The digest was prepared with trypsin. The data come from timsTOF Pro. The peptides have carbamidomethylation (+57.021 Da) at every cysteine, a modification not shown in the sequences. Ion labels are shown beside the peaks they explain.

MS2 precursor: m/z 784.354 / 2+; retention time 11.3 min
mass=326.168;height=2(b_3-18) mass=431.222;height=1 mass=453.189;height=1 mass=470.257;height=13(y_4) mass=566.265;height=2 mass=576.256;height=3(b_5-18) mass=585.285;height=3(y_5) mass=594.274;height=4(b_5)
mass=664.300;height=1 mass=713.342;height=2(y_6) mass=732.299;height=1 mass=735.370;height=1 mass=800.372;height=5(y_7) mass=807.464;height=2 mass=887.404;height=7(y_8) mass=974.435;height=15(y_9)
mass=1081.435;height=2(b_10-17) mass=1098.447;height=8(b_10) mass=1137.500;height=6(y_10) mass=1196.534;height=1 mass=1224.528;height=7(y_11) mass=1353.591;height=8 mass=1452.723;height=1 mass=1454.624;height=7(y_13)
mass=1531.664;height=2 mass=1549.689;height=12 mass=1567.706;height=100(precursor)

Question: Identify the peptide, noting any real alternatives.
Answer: ITESYSSSQDPPEK
P(correct): 99%